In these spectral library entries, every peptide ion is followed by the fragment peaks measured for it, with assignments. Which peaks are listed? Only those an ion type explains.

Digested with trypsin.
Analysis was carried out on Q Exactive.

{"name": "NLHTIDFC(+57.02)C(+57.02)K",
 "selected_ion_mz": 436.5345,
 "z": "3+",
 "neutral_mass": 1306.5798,
 "masses": [110.072, 120.081, 129.102, 130.087, 133.043, 147.113, 187.144, 197.129, 200.139, 215.139, 221.103, 223.155, 239.114, 251.150, 289.133, 290.116, 290.163, 307.144, 307.624, 308.106, 321.069, 347.183, 365.195, 449.164, 449.216, 450.147, 466.241, 467.174, 531.732, 614.243, 711.259, 729.270],
 "heights": [44, 100, 24, 14, 27, 19, 7, 2, 6, 3, 5, 3, 8, 10, 7, 8, 2, 44, 2, 3, 6, 5, 6, 3, 11, 10, 5, 43, 2, 17, 2, 11],
 "ann": ["H immonium", "F immonium", "y1-H2O", "y1-NH3", "C(cam) immonium", "y1", "int(TI-CO)", "int(TI-H2O)", "a2", "int(TI)", "int(HT-H2O)", "int(LH-CO)", "int(HT)", "int(LH)", "y2-H2O", "y2-NH3", "b5^2", "y2", "y4^2", "int(FC(+57.02))", "int(C(+57.02)C(+57.02))", "b3-H2O", "b3", "y3-H2O", "b4-NH3", "y3-NH3", "b4", "y3", "y8-H2O^2", "y4", "y5-H2O", "y5"]}
Conf.: near certain

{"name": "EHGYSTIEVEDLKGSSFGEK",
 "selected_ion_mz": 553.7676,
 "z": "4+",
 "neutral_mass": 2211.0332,
 "masses": [102.056, 110.072, 120.081, 129.103, 130.087, 136.076, 147.113, 186.125, 187.072, 187.144, 195.087, 201.124, 211.108, 215.140, 227.067, 229.118, 242.186, 243.134, 245.078, 249.099, 258.146, 267.109, 276.155, 292.129, 306.120, 324.131, 333.178, 344.146, 459.197, 469.186, 473.187, 480.250, 487.195, 556.220, 567.277, 589.790, 590.290, 647.280, 654.313, 657.264, 675.273, 693.326, 711.334, 712.855, 770.348, 821.423, 839.426, 917.399, 952.510, 1067.548, 1196.577, 1295.636, 1406.686],
 "heights": [45, 27, 52, 100, 27, 18, 36, 16, 4, 8, 5, 70, 16, 9, 12, 22, 7, 9, 24, 40, 9, 50, 7, 3, 30, 36, 20, 22, 11, 16, 4, 14, 21, 13, 11, 6, 9, 3, 11, 40, 28, 13, 98, 9, 10, 3, 63, 4, 40, 20, 34, 17, 27],
 "ann": ["a1", "H immonium", "F immonium", "y1-H2O", "y1-NH3", "Y immonium", "y1", "int(KG)", "int(GE)", "int(TI-CO)", "int(HG)", "int(EV-CO)", "int(EV-H2O)", "int(TI)", "int(ED-H2O)", "int(EV)", "int(LK)", "int(IE)", "int(ED)", "b2-H2O", "y2-H2O", "b2", "y2", "int(SFG)", "b3-H2O", "b3", "y3", "int(VED)", "b8^2", "b4-H2O", "int(EVED)", "y4", "b4", "b5-H2O", "y5", "y11-H2O^2", "y11-NH3^2", "a6", "y6", "b6-H2O", "b6", "y7-H2O", "y7", "y13^2", "b7-H2O", "y8-H2O", "y8", "b8", "y9", "y10", "y11", "y12", "y13-H2O"]}
Conf.: near certain

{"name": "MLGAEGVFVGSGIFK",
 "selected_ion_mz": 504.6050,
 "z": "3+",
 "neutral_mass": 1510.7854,
 "masses": [101.071, 102.056, 120.081, 129.067, 129.103, 130.087, 143.118, 145.061, 147.113, 171.113, 184.072, 187.072, 202.083, 217.137, 219.150, 240.135, 242.151, 245.133, 247.145, 258.110, 258.146, 276.172, 286.141, 294.182, 301.152, 304.167, 315.132, 315.167, 371.193, 373.192, 407.265, 419.231, 464.288, 531.262, 533.307, 551.321, 559.256, 590.332, 608.342, 630.329, 640.317, 658.326, 707.409, 854.476],
 "heights": [3, 2, 100, 6, 14, 5, 7, 1, 12, 3, 3, 4, 1, 14, 12, 2, 1, 3, 3, 6, 5, 3, 2, 28, 2, 2, 4, 6, 1, 1, 1, 1, 3, 1, 5, 5, 1, 1, 45, 2, 1, 4, 13, 8],
 "ann": ["int(GA-CO)", "E immonium", "F immonium", "int(GA)", "y1-H2O", "y1-NH3", "int(LG-CO)", "int(GS)", "y1", "int(LG)", "int(GSG-H2O)", "int(EG)", "int(GSG)", "a2", "int(VF-CO)", "int(SGI-H2O)", "int(LGA)", "b2", "int(VF)", "int(GAE)", "int(SGI)", "y2-H2O", "int(EGV)", "y2", "int(VGSG)", "int(GVF)", "int(GAEG)", "int(GSGI)", "int(LGAE)", "b4", "y3", "y8-NH3^2", "y4", "a6", "y5-H2O", "y5", "b6", "y6-H2O", "y6", "a7", "b7-H2O", "b7", "y7", "y8"]}
Conf.: near certain

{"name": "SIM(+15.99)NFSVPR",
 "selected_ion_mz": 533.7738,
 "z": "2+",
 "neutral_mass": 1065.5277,
 "masses": [112.087, 120.081, 158.093, 173.129, 175.119, 183.113, 201.124, 255.146, 261.127, 262.086, 272.172, 331.141, 348.159, 349.151, 371.242, 409.154, 458.274, 605.342, 702.354, 719.388, 802.422, 866.419],
 "heights": [4, 7, 7, 55, 16, 7, 100, 14, 1, 6, 26, 3, 2, 4, 5, 2, 27, 15, 2, 25, 32, 8],
 "ann": ["R-NH3 immonium", "F immonium", "y1-NH3", "a2", "y1", "b2-H2O", "b2", "y2-NH3", "int(IM(+15.99))", "int(M(+15.99)N)", "y2", "int(NFS-H2O)", "b3", "int(NFS)", "y3", "int(M(+15.99)NF)", "y4", "y5", "y6-NH3", "y6", "y7-CH4SO", "y7"]}
Conf.: near certain